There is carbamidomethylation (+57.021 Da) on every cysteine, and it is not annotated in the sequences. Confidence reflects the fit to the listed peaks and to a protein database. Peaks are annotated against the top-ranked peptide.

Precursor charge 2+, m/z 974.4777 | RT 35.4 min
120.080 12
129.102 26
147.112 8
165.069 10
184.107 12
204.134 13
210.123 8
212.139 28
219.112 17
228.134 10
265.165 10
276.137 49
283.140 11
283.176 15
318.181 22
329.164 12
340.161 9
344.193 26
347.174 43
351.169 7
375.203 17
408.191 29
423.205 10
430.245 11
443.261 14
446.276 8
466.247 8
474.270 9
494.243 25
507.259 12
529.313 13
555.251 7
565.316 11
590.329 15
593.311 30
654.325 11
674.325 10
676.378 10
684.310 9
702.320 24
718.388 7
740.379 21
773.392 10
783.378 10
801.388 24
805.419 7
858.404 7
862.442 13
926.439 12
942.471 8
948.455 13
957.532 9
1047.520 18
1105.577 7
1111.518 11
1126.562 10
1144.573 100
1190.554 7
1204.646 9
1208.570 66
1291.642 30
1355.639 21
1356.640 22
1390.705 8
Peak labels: y1 at 147.112, y2 at 204.134, y3 at 351.169, y4 at 408.191, y5 at 507.259, y6 at 654.325, y9 at 926.439, y11 at 1111.518, y12 at 1208.570, y13 at 1355.639, y15++ at 801.388, b2 at 276.137, b3 at 347.174, b4 at 494.243, b5 at 593.311, b6 at 740.379, y1-H2O at 129.102, y4-CH4SO at 344.193, y5-CH4SO at 443.261, y6-CH4SO at 590.329, y7-CH4SO at 718.388, y8-CH4SO at 805.419, y9-CH4SO at 862.442, y11-CH4SO at 1047.520, y12-CH4SO at 1144.573, y12-H2O at 1190.554, y13-CH4SO at 1291.642, y14-CH4SO at 1390.705, b2-CH4SO at 212.139, b3-CH4SO at 283.176, b3-H2O at 329.164, b4-CH4SO at 430.245, b5-CH4SO at 529.313, b6-CH4SO at 676.378, a4 at 466.247, a5 at 565.316, p-CH4SO++ at 942.471, int. PGQ at 283.140, int. AFV at 318.181, int. PGQG at 340.161, int. QFV at 375.203, int. KAFV at 446.276, int. PGQGSQ at 555.251, immonium F at 120.080, y13 isotope at 1356.640
Best hit: M(+15.99)KAFVFPGQGSQFVGM(+15.99)GK, probability 0.99
Theoretical neutral mass: 1946.9383 Da
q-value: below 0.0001
Protein match: Malonyl CoA-acyl carrier protein transacylase (fabD, A0A0H5B1Y7)
Position in protein: 1-18
Observed mass: 1946.941 Da
Order taken from the database: M1-K2, G8-Q9, G10-Q12

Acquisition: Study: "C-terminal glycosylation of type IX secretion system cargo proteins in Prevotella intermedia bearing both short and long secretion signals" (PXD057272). The sample was sourced from Prevotella intermedia ATCC 25611 = DSM 20706. The sample: strain: ATCC 25611; medium: brain-heart infusion and tryptic soy broth with hemin, vitamin K and cysteine; time: 24 h growth. The digesting enzyme was trypsin. Data acquired on Orbitrap Fusion Lumos.